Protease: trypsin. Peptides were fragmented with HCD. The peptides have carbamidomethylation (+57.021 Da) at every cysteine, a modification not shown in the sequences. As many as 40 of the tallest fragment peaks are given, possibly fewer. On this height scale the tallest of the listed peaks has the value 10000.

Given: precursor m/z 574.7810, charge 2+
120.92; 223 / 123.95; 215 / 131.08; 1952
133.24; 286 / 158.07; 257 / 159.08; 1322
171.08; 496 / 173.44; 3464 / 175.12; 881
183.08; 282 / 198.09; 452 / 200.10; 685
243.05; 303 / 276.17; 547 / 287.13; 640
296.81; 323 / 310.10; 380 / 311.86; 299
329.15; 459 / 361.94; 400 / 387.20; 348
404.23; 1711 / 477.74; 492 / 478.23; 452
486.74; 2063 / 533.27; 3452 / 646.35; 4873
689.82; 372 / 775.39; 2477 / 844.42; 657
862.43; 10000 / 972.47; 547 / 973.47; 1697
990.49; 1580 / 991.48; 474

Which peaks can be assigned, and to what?
175.12 [y_1] | 276.17 [y_2] | 404.23 [y_3] | 533.27 [y_4] | 646.35 [y_5] | 775.39 [y_6] | 862.43 [y_7] | 990.49 [y_8] | 159.08 [b_2] | 287.13 [b_3] | 387.20 [y_3-NH3] | 844.42 [y_7-H2O] | 972.47 [y_8-H2O] | 973.47 [y_8-NH3] | 486.74 [y_8-H2O^2] | 131.08 [a_2] | 200.10 [internal AQ]

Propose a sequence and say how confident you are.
{"SAQSELEQTR": "99%"}

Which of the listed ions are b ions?
b2 and b3.

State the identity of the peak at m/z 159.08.
m/z 159.08 corresponds to b_2, i.e. the first 2 residues (SA), charge 1+.

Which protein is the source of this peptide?
Coiled-coil domain-containing protein 158 (Ccdc158, Q8CDI6), residues 702 to 711.